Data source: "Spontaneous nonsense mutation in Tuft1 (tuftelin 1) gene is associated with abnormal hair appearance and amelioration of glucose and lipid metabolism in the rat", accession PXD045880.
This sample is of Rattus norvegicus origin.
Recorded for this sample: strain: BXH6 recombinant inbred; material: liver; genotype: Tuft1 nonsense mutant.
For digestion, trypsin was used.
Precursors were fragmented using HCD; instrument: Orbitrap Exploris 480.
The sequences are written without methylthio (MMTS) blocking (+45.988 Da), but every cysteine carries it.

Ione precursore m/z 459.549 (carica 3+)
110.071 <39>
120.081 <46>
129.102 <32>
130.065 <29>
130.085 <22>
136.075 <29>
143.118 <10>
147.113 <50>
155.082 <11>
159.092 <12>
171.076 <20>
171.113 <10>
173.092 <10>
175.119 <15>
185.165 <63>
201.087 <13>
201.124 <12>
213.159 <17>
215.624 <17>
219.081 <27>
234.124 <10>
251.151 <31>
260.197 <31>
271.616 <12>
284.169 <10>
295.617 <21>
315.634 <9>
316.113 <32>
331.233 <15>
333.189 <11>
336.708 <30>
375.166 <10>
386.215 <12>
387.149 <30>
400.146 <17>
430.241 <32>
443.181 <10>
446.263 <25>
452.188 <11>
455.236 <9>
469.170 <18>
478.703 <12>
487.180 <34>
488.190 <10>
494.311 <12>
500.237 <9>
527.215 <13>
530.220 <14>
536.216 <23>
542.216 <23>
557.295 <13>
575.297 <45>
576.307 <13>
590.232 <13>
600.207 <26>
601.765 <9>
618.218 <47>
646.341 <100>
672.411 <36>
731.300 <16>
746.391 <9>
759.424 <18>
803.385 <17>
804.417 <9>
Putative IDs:
1) LHCSMLAEDAIK [confident, 99%]
Elemental formula: C57H97N15O18S3; Calculated monoisotopic mass: 1375.6298 Da; Backbone bonds with an ion: 10 of 11; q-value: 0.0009; From protein: Iron-sulfur cluster assembly enzyme ISCU (Iscu, F6T7V8); Protein positions: 136-147; Taxon: Rattus norvegicus; Measured neutral mass: 1375.625 Da
Identified fragments: {"110.07": "immonium H", "129.10": "y1-H2O", "130.09": "y1-NH3", "147.11": "y1", "251.15": "b2", "260.20": "y2", "316.11": "int. AED", "331.23": "y3", "387.15": "int. AEDA", "400.15": "b3", "446.26": "y4", "469.17": "b4-H2O", "487.18": "b4", "557.30": "y5-H2O", "575.30": "y5", "600.21": "b5-H2O", "618.22": "b5", "646.34": "y6", "731.30": "b6", "759.42": "y7"}